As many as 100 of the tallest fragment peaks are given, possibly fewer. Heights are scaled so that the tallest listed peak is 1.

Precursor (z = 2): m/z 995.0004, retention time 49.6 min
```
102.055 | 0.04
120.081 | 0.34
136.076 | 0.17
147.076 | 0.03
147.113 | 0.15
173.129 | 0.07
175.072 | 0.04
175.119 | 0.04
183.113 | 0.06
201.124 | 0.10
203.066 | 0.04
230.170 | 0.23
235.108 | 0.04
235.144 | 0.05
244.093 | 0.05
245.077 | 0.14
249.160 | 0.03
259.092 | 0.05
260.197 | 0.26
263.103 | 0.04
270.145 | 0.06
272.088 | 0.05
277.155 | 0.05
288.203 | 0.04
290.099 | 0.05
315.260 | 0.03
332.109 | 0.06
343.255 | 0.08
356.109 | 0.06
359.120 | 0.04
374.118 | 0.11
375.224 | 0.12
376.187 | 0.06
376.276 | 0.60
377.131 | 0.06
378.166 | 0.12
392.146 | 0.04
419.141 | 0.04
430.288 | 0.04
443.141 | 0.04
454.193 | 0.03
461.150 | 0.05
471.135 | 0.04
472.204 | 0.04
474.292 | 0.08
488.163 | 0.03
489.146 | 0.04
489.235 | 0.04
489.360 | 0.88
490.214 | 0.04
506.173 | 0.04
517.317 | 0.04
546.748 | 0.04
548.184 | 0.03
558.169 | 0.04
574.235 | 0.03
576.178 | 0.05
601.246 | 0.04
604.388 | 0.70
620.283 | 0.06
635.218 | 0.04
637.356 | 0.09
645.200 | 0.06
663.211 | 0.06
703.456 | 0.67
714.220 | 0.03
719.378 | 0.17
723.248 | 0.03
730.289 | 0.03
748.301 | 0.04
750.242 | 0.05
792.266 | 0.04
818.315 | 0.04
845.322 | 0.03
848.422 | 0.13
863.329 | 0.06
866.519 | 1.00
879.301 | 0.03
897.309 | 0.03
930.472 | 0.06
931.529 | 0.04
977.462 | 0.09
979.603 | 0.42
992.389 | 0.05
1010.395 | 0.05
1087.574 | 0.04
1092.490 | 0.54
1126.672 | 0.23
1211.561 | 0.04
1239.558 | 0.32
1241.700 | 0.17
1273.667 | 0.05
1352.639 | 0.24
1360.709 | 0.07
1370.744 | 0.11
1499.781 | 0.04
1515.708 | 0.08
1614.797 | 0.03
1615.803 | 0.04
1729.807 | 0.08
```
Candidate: LSSSDEEDFLYVDIK[TMT6plex] (firm, 99%)
Modified residues: a TMT 6/10/11-plex tag on K15
Molecular formula: C86[13C]4H138N17[15N]O32
Calculated mass: 1987.9829 Da
Precursor error: +1.7 ppm
Share of listed intensity explained: 65%
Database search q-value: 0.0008
Protein match: Murinoglobulin-1 (Mug1, P28665)
Location: 94-108
Organism: Mus musculus
Order not fixed by the main ion series: L1-S2, S3-D5
Labelled peaks: 866.519 [y_5+] | 489.360 [y_2+] | 604.388 [y_3+] | 703.456 [y_4+] | 376.276 [y_1+] | 979.603 [y_6+] | 120.081 [imm F] | 230.170 [cleaved tag] | 1126.672 [y_7+] | 136.076 [imm Y] | 1241.700 [y_8+] | 245.077 [int DE] | 378.166 [int YVD] | 374.118 [int DEE] | 1370.744 [y_9+] | 201.124 [b_2+] | 173.129 [a_2+] | 376.187 [int DFL] | 377.131 [int SSSD] | 332.109 [int SDE] | 863.329 [b_8+] | 356.109 [int DEE-H2O] | 270.145 [b_3-H2O+] | 183.113 [b_2-H2O+] | 259.092 [int EE] | 290.099 [int SSD] | 1010.395 [b_9+] | 272.088 [int SSD-H2O] | 992.389 [b_9-H2O+] | 461.150 [int SDEE] | 277.155 [int LY] | 419.141 [int SSDE] | 102.055 [imm E] | 472.204 [b_5-H2O+] | 203.066 [int SD] | 263.103 [int DF] | 489.146 [int DEED] | 490.214 [b_5+] | 1499.781 [y_10+] | 601.246 [b_6-H2O+] | 392.146 [int EDF] | 235.108 [int DF-CO] | 748.301 [b_7+] | 175.072 [int SS] | 147.076 [int SS-CO] | 730.289 [b_7-H2O+] | 249.160 [int LY-CO] | 845.322 [b_8-H2O+]

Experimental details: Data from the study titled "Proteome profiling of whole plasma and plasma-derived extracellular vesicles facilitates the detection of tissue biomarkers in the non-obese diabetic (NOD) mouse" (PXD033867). Organism(s): Mus musculus. Sample conditions: strain: NOD; fraction: HiRIEF fraction 02. Peptides were produced with trypsin as the protease. Fragmentation was carried out by HCD, with Q Exactive HF as the instrument.